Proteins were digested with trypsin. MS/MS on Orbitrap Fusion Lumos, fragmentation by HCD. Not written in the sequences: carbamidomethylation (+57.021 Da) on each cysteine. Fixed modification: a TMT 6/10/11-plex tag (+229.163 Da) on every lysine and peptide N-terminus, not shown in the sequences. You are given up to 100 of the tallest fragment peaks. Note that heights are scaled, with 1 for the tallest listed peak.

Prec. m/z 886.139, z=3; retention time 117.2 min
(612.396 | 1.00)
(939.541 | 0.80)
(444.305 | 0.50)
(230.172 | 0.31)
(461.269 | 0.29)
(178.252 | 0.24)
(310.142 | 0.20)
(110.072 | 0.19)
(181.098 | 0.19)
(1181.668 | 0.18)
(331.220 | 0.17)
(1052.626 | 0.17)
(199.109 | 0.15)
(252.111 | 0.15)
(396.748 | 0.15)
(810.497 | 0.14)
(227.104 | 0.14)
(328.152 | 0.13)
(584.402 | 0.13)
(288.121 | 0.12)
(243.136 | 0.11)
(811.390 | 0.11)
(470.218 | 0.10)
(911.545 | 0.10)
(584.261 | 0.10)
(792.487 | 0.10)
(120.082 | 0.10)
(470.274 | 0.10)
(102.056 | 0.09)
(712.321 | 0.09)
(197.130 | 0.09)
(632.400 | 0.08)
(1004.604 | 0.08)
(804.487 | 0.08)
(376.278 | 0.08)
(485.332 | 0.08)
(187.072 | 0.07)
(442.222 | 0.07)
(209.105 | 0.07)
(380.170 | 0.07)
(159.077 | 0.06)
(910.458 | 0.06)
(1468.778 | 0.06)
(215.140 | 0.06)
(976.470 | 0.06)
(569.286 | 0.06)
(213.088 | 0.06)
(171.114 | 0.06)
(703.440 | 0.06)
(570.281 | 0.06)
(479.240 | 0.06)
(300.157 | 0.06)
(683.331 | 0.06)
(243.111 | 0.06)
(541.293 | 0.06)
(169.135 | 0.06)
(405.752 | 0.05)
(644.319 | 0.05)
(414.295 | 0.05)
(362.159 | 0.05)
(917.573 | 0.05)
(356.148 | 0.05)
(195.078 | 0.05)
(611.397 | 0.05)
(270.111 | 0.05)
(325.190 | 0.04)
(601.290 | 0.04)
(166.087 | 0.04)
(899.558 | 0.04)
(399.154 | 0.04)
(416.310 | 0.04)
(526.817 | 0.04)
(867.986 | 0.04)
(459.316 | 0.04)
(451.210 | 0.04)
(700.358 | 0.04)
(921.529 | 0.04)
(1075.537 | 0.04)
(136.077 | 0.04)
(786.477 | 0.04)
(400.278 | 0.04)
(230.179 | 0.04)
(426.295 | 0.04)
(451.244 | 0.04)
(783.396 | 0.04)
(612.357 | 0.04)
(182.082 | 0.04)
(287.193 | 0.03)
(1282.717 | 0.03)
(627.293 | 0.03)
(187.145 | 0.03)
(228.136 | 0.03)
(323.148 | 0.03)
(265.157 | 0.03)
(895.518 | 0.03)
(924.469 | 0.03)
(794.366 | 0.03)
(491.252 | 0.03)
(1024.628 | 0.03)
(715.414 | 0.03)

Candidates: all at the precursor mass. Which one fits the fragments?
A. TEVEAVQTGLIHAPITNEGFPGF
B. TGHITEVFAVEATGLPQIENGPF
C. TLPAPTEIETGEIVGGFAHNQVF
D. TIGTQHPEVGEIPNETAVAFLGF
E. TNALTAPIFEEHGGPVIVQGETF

C, that is, TLPAPTEIETGEIVGGFAHNQVF.

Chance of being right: 99%
Fragment assignments: 102.056 imm. E | 110.072 imm. H | 120.082 imm. F | 166.087 y_1 | 230.172 whole tag | 265.157 y_2 | 270.111 int ETG-H2O | 288.121 int ETG | 300.157 int GEI | 310.142 int PTE-H2O | 323.148 int AHN | 328.152 int PTE | 331.220 b_1 | 380.170 int HNQ | 416.310 a_2 | 426.295 b_2-H2O | 444.305 b_2 | 451.210 int AHNQ | 470.218 int FAHN | 479.240 int HNQV | 570.281 int PTEIE | 584.402 a_4 | 612.396 b_4 | 627.293 y_5-NH3 | 644.319 y_5 | 792.487 b_6-H2O | 810.497 b_6 | 911.545 a_7 | 921.529 b_7-H2O | 939.541 b_7 | 976.470 y_9 | 1024.628 a_8 | 1052.626 b_8 | 1075.537 y_10 | 1181.668 b_9 | 1282.717 b_10 | 1468.778 b_12